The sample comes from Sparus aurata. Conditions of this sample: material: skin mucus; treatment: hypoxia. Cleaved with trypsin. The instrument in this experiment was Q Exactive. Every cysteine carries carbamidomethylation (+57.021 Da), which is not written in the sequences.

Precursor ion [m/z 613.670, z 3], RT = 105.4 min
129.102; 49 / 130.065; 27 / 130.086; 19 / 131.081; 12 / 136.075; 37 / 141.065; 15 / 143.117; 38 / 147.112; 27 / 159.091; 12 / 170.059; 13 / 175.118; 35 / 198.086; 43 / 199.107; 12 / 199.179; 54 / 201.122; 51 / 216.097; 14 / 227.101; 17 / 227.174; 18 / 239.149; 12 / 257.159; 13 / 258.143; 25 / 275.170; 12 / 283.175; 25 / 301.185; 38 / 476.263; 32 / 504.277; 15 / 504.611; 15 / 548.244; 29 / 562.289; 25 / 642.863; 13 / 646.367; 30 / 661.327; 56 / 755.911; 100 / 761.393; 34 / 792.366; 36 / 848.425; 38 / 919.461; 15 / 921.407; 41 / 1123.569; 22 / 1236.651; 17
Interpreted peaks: y1 +K at 147.112 | y2 +Q at 275.170 | y11++ at 642.863 | y13++ +PE at 755.911 | b3 +GTG at 216.097 | y1-H2O at 129.102 | y1-NH3 at 130.086 | y2-H2O at 257.159 | y2-NH3 at 258.143 | b2-H2O at 141.065 | b3-H2O at 198.086 | a2 at 131.081
ID: GTGIPEAVDRDLLNIQK
Confidence in the match: fairly confident
Modifications: none
Formula: C79H135N23O27
Share of listed intensity explained: 30%
Bonds covered: 5 of 16
Source protein: N-lysine methyltransferase SETD6 (SETD6, A0A671VJ88)
Location: 143-159
Protein's organism: Sparus aurata
Measured neutral mass: 1837.988 Da
Order not fixed by the main ion series: G1-G3, P5-E6, A7-I15
Probably co-isolated: RFDEIMEASDGIMVAR (3+), giving y1 at 175.118 | y4 at 476.263 | b4 at 548.244 | y6 at 646.367 | b5 at 661.327 | y7 at 761.393 | b6 at 792.366 | y8 at 848.425 | y9 at 919.461 | b7 at 921.407